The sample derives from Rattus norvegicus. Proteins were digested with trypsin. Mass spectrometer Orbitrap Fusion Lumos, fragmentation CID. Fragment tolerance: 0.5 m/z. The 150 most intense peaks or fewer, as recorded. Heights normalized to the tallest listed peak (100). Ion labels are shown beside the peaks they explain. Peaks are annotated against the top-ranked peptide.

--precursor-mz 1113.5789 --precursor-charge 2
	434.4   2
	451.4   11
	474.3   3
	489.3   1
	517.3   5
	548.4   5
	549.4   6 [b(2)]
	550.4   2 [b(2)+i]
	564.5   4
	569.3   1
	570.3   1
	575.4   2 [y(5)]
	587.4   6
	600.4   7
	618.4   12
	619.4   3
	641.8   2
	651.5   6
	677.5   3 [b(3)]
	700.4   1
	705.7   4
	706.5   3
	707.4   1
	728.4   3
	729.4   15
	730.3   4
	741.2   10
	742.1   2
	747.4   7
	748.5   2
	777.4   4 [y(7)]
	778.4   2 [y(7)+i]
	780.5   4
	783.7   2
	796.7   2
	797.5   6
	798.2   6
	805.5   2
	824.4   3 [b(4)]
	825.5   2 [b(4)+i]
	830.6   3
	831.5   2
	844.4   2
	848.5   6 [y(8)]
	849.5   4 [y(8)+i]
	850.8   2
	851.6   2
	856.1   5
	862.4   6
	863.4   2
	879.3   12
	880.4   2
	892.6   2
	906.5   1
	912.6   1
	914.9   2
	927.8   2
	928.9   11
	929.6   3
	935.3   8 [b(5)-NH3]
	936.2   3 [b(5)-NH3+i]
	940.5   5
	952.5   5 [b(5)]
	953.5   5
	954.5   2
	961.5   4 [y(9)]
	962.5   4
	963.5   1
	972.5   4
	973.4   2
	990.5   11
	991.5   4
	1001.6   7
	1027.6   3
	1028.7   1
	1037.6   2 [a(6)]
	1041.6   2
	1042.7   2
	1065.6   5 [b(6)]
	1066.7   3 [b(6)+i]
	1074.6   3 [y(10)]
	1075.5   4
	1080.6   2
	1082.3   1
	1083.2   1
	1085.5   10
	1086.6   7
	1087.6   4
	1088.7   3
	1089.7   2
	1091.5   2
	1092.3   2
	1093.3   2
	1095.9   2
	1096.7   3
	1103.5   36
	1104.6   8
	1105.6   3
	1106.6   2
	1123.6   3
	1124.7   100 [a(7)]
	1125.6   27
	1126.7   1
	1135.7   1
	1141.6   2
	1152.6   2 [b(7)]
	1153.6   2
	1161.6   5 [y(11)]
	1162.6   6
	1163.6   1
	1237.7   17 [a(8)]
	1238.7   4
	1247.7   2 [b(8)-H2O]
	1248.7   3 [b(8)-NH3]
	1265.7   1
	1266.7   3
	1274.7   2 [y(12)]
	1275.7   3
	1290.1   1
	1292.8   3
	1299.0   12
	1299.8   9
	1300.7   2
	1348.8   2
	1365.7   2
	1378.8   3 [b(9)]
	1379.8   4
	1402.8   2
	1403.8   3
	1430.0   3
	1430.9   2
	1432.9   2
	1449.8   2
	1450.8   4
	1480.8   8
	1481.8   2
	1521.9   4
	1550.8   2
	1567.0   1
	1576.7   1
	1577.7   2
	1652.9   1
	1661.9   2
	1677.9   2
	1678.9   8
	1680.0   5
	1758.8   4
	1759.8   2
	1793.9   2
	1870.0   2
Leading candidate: (+304.21)-EDQFQLSLLAAMGNTQR
Estimated probability: 90%
Formula: C89[13C]7H157N25[15N]2O31S
Calculated monoisotopic mass: 2225.1435 Da
Precursor mass error: -0.1 ppm
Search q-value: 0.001
Precursor neutral mass: 2225.143 Da